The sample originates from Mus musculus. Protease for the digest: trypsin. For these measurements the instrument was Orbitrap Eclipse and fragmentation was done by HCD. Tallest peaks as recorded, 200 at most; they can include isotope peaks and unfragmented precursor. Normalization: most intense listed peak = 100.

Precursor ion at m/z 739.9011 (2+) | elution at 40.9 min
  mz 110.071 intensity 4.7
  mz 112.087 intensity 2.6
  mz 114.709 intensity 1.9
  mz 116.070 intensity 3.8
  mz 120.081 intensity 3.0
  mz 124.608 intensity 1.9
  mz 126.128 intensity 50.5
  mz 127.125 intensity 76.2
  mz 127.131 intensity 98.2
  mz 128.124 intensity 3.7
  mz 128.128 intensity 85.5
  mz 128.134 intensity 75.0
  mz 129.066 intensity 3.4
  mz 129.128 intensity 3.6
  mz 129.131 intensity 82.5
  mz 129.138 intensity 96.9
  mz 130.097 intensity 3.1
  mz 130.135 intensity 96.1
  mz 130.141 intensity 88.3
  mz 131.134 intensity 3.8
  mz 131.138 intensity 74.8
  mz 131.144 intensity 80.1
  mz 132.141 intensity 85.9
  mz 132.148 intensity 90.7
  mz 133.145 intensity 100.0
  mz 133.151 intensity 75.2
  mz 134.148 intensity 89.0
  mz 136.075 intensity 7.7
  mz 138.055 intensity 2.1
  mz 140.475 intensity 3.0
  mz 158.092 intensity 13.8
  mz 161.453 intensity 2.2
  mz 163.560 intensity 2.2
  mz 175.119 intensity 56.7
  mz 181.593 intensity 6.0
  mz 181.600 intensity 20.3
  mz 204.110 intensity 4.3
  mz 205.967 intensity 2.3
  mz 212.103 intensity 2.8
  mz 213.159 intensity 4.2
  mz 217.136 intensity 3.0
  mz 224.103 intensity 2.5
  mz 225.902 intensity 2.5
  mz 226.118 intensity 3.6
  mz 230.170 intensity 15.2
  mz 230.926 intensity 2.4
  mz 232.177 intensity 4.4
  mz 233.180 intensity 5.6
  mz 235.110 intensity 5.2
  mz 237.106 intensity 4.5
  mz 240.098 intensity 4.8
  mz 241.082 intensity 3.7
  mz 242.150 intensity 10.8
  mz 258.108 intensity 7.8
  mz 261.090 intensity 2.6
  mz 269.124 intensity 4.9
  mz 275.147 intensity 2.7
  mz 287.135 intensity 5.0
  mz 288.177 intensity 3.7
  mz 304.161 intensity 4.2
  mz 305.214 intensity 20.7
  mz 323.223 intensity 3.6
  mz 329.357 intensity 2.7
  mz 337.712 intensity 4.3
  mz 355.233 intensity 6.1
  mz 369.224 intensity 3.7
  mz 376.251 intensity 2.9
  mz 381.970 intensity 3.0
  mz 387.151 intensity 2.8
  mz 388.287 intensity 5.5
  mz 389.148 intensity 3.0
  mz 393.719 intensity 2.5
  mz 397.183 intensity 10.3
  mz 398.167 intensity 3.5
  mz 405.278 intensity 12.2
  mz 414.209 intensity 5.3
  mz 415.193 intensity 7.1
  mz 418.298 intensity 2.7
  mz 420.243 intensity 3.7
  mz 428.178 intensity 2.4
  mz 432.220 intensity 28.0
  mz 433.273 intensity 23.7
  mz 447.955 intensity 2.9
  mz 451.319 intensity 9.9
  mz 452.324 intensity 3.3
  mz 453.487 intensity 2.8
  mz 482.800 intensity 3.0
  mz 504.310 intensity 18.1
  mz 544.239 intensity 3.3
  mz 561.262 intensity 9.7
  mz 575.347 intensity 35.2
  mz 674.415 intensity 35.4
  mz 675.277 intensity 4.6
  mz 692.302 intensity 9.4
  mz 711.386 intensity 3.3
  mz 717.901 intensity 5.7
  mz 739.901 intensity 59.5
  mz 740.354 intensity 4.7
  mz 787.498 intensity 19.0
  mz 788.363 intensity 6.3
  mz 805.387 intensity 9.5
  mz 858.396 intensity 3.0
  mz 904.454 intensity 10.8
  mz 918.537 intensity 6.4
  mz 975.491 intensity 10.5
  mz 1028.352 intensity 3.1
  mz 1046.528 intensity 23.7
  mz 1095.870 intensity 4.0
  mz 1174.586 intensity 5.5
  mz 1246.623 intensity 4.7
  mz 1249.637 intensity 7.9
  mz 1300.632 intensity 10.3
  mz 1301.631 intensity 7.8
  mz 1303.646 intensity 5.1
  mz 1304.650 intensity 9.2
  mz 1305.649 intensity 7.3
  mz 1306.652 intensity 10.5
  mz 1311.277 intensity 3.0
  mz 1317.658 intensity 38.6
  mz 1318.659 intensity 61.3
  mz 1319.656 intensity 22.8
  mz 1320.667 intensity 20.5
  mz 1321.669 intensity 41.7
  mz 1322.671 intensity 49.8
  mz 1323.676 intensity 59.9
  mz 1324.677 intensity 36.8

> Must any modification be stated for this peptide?
Yep: a TMTpro tag on the N-terminus.

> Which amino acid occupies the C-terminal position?
That is arginine (R).

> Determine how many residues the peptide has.
Peptide length = 10 residues.

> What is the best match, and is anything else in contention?
(+304.21)-QAAVLMEQER [0.99]

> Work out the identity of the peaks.
- y1, 175.119
- y2, 304.161
- y3, 432.220
- y4, 561.262
- y5, 692.302
- y6, 805.387
- y7, 904.454
- y8, 975.491
- y9, 1046.528
- b1, 433.273
- b2, 504.310
- b3, 575.347
- b4, 674.415
- b5, 787.498
- b6, 918.537
- y1-NH3, 158.092
- y2-NH3, 287.135
- y3-H2O, 414.209
- y3-NH3, 415.193
- y4-NH3, 544.239
- y5-NH3, 675.277
- y6-NH3, 788.363
- a1, 405.278
- prec^2, 739.901
- internal AAV, 242.150
- internal AAVL, 355.233
- internal EQE, 387.151
- internal MEQ, 389.148
- R-NH3 immonium, 112.087
- tag ion, 305.214
- reporter, 126.128
- reporter, 127.125
- reporter, 127.131
- reporter, 128.124
- reporter, 128.128
- reporter, 128.134
- reporter, 129.128
- reporter, 129.131
- reporter, 129.138
- reporter, 130.135
- reporter, 130.141
- reporter, 131.134
- reporter, 131.138
- reporter, 131.144
- reporter, 132.141
- reporter, 132.148
- reporter, 133.145
- reporter, 133.151
- reporter, 134.148